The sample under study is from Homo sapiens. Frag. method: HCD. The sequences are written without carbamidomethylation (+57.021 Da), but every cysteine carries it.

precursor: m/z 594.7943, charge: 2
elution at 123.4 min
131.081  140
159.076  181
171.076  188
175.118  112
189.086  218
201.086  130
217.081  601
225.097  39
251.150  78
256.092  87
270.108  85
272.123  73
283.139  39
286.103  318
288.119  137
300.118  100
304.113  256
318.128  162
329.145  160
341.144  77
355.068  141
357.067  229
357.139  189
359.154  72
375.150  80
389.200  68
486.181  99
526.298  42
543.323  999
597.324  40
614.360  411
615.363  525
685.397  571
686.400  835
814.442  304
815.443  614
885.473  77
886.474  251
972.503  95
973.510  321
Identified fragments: 131.08: int SA-CO, 159.08: int SA, 175.12: y1, 189.09: a2, 201.09: int AE, 217.08: b2, 270.11: int SAE-H2O, 272.12: int AEA, 286.10: b3-H2O, 288.12: int SAE, 304.11: b3, 357.14: b4-H2O, 359.15: int SAEA, 375.15: b4, 486.18: b5-H2O, 526.30: y5-NH3, 543.32: y5, 614.36: y6, 685.40: y7, 814.44: y8, 885.47: y9, 972.50: y10
Rank 1: TDSAEAAPGTIR (very high, 99%)
Formula: C48H81N15O20
Theoretical neutral mass: 1187.5782 Da
Bonds covered: 7 of 11
Protein: Nucleoside diphosphate kinase, mitochondrial (NME4, O00746)
Location: 127-138
Stretches of unproven order: T1-D2, P8-I11